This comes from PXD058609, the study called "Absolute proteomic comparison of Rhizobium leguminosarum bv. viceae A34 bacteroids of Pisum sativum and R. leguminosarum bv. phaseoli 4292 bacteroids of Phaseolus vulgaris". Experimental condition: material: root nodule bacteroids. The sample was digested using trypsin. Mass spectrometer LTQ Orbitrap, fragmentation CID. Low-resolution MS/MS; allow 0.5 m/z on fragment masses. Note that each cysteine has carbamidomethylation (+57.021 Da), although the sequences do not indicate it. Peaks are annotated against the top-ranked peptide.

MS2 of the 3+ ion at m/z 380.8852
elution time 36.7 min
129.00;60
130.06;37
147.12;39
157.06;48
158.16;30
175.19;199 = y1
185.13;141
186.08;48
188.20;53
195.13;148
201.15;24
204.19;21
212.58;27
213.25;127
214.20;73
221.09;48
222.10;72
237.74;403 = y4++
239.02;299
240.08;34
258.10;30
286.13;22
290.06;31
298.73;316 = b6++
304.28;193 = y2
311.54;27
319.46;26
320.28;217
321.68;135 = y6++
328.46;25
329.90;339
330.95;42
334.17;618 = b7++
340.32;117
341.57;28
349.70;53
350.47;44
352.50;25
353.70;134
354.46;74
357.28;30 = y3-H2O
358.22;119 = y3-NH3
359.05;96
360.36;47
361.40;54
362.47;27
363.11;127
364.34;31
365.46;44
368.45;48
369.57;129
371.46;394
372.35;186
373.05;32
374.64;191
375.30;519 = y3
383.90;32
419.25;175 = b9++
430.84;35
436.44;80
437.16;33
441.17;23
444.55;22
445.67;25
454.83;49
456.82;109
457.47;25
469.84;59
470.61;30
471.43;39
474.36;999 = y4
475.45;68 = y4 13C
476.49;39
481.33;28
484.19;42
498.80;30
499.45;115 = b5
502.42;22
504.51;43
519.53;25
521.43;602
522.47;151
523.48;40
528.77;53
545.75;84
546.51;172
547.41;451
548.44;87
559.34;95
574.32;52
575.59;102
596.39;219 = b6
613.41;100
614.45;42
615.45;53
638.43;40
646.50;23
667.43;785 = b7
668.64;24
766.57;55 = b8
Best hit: KALADPAVAER
Conf.: near certain, 99%
Formula: C49H85N15O16
Calculated mass: 1139.6299 Da
Share of listed intensity explained: 42%
Cleavages seen: 6 of 10
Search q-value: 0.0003
Measured neutral mass: 1139.634 Da